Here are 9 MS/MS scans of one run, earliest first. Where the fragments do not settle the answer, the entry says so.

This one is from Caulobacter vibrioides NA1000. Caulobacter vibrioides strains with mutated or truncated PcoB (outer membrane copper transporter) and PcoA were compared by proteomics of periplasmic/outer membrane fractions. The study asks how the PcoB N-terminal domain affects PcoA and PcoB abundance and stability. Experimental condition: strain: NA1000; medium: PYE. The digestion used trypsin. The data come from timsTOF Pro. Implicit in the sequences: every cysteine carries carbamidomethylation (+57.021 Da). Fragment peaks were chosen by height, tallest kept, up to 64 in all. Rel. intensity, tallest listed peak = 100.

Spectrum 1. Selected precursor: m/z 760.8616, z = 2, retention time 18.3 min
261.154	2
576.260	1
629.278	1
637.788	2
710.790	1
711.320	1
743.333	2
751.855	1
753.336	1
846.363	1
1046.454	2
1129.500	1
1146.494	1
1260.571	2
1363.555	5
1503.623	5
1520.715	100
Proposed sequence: VFQGERPMAQ(deam)DNK
Estimated confidence: 85%
Could also be: none
Interpreted peaks:
y2	261.154
y5	576.260
y11-NH3²⁺	629.278
y11²⁺	637.788
y12²⁺	711.320
prec-H2O²⁺	751.855
y10-NH3	1129.500
b11	1260.571
prec	1520.715

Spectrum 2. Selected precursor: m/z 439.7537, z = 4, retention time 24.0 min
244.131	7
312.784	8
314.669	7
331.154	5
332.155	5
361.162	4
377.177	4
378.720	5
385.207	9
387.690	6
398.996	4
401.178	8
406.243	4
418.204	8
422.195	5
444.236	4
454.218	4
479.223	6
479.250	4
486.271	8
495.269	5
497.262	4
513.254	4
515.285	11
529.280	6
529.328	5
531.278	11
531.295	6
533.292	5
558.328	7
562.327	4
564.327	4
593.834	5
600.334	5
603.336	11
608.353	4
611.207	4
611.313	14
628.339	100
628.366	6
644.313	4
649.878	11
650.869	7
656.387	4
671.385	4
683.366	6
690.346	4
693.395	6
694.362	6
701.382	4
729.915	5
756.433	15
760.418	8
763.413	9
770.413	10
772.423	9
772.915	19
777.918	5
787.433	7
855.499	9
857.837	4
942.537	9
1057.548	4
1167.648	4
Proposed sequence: IVSASIKDSVKPLNER
Estimated confidence: 99%
Could also be: none
Interpreted peaks:
y5²⁺	314.669
y6²⁺	378.720
y3-NH3	401.178
y3	418.204
y13³⁺	486.271
y14³⁺	515.285
y9²⁺	529.280
y4	531.295
y5-NH3	611.313
y5	628.339
y11²⁺	649.878
y12²⁺	693.395
y6	756.433
y14-H2O²⁺	763.413
y14²⁺	772.423
y7	855.499
y8	942.537
y9	1057.548
y10-H2O	1167.648

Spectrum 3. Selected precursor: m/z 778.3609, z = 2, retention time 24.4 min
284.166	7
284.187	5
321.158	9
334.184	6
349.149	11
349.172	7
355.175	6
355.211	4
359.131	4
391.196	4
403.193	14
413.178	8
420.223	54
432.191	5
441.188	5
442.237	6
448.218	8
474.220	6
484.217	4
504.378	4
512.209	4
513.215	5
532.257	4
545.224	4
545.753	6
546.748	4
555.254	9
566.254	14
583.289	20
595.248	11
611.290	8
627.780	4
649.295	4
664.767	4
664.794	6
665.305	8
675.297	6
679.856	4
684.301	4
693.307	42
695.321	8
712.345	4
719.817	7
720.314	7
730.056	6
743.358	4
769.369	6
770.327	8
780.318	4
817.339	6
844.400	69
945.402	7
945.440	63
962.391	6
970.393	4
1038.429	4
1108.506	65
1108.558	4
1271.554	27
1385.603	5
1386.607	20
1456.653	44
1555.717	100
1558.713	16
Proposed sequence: VAGGYYTTD(-h2o)GFSAHK
Estimated confidence: 65%
Could also be: VAGGYYTT(-h2o)DGFSAHK, probability 15%
Positional isomers that this scan does not fully resolve.
Interpreted peaks (first sequence):
y2	284.166
internal-AGGY	349.149
y3	355.211
a5	420.223
y4	442.237
b5	448.218
y10-H2O²⁺	545.753
a6	583.289
b6	611.290
y11-NH3²⁺	627.780
y12²⁺	664.794
y13-H2O²⁺	684.301
y13²⁺	693.307
y14-H2O²⁺	719.817
y14-NH3²⁺	720.314
y7	743.358
prec-H2O²⁺	769.369
y8	844.400
y9	945.440
y10	1108.506
y11	1271.554
y13	1385.603
y14	1456.653
prec	1555.717

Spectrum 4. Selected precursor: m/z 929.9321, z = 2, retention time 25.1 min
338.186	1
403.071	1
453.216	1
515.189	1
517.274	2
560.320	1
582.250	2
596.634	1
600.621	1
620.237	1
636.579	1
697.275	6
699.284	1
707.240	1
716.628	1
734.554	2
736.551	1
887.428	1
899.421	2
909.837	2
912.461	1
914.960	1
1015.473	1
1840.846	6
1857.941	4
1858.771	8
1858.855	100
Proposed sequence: SLHDQ(deam)DPNATYVDLNR
Estimated confidence: 80%
Could also be: none
Interpreted peaks:
b3	338.186
b4	453.216
y4	517.274
b5	582.250
b6	697.275
prec	1858.855

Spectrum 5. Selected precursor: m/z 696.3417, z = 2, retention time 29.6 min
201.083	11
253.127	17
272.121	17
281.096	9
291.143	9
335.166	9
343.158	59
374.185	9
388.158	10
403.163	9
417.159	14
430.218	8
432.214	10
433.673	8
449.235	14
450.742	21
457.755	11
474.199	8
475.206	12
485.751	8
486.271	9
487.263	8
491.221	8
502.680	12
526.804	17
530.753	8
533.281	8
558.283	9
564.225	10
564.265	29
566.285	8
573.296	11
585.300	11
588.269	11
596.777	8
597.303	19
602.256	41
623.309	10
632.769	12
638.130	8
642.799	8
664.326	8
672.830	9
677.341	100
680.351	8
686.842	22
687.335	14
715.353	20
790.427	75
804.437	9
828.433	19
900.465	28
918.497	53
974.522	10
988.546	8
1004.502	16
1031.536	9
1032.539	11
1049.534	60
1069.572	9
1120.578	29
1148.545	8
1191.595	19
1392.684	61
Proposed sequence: AQ(deam)AAMQLIDSGSAK
Estimated confidence: 98%
Could also be: none
Interpreted peaks:
b2	201.083
b3	272.121
b4	343.158
internal-Q(deam)AAM	403.163
y5-NH3	432.214
y5	449.235
y9-H2O²⁺	450.742
b5	474.199
internal-MQLI	486.271
y6	564.265
b6	602.256
y7	677.341
prec-H2O²⁺	687.335
b7	715.353
y8	790.427
b8	828.433
y9-H2O	900.465
y9	918.497
y10-H2O	1031.536
y10-H2O iso1	1032.539
y10	1049.534
y11	1120.578
y12	1191.595

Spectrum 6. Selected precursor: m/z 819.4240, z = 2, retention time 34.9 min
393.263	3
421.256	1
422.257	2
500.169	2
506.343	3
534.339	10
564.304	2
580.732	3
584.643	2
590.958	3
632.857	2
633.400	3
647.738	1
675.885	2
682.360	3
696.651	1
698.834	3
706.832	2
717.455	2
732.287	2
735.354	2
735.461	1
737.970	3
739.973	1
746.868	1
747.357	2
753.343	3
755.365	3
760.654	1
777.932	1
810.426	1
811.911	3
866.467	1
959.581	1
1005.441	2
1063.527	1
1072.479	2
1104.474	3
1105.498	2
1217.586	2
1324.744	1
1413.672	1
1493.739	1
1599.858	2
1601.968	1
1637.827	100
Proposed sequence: LLGHLVTLQYGEEK plus a potassium ion in place of a proton (+37.956 Da), site not determined
Estimated confidence: 40%
Could also be: none
Interpreted peaks:
a4	393.263
b4	421.256
y4	500.169
a5	506.343
b5	534.339
b6	633.400
prec-H2O²⁺	810.426
y8	1005.441
y10	1217.586
b12	1324.744
prec	1637.827

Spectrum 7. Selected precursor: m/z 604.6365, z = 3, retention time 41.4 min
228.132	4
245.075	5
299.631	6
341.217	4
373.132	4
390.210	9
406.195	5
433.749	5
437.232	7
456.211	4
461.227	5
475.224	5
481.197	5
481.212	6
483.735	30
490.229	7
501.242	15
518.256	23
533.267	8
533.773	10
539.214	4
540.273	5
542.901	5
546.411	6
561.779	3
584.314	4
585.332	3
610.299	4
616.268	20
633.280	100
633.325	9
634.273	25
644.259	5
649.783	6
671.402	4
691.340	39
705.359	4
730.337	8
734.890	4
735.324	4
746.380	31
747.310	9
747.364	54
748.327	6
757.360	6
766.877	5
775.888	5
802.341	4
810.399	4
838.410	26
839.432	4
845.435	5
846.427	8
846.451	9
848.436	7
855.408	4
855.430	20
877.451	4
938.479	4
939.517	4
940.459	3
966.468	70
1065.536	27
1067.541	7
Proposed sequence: DLDHPIFQVIDQ(deam)QSR
Estimated confidence: 90%
Could also be: none
Interpreted peaks:
internal-QV	228.132
internal-DQ(deam)	245.075
internal-QVI	341.217
y3	390.210
b8-NH3²⁺	475.224
b4	481.197
b8²⁺	483.735
y4-H2O	501.242
b9²⁺	533.267
b9²⁺ iso1	533.773
y5-H2O	616.268
y5	634.273
b6	691.340
y6-NH3	730.337
y12²⁺	734.890
y6	747.364
b13-H2O²⁺	766.877
b13²⁺	775.888
b14-H2O²⁺	810.399
b7	838.410
y7	846.427
a8	938.479
b8	966.468
b9	1065.536

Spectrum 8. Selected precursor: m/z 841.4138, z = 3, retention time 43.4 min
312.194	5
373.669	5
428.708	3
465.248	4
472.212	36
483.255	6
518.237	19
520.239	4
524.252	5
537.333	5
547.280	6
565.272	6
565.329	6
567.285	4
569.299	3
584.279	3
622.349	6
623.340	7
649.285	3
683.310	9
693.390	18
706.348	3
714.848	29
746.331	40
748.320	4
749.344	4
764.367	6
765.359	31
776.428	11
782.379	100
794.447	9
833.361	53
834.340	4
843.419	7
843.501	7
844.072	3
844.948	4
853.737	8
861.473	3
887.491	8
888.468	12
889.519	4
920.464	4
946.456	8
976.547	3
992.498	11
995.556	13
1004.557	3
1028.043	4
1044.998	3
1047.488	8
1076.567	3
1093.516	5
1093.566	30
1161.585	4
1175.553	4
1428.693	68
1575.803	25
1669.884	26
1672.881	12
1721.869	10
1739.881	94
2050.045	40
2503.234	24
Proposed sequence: AQSNAPNVPLTPGVQTISPMPMDR with an M+1 precursor
Estimated confidence: 90%
Could also be: none
Interpreted peaks:
internal-PLT	312.194
y6²⁺	373.669
b5	472.212
internal-PGVQT	483.255
y4	518.237
y9²⁺	524.252
internal-PLTPGV	565.329
y5	649.285
b7	683.310
y13²⁺	714.848
y6	746.331
b8-H2O	764.367
b8-NH3	765.359
b8	782.379
y7	833.361
y8	946.456
y9	1047.488
b11	1093.566
y22²⁺	1161.585
y10	1175.553
y13	1428.693
b16	1575.803
y16-H2O	1721.869
y16	1739.881
y19	2050.045

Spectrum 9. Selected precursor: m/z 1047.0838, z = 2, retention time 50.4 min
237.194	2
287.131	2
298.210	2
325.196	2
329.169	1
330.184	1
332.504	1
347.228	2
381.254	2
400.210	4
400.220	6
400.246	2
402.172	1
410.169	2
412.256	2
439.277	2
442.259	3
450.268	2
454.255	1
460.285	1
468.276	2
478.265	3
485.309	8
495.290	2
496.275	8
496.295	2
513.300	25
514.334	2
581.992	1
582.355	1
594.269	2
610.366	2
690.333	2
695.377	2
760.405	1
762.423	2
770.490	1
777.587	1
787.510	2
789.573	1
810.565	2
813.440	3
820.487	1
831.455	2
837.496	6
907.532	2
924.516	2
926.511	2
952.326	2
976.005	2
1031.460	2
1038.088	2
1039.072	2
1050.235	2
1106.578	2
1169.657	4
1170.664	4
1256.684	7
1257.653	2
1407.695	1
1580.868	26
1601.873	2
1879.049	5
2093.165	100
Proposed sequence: LTNALPNISPLQADGLQSLK
Estimated confidence: 90%
Could also be: none
Interpreted peaks:
y3	347.228
b4	400.220
a5	485.309
b5-H2O	495.290
b5-NH3	496.275
b5	513.300
b6	610.366
y7	760.405
y8-H2O	813.440
y8	831.455
b8	837.496
b9	924.516
prec-H2O²⁺	1038.088
y11	1169.657
y11 iso1	1170.664
y12	1256.684
y15	1580.868
b16-NH3	1601.873
y18	1879.049
prec	2093.165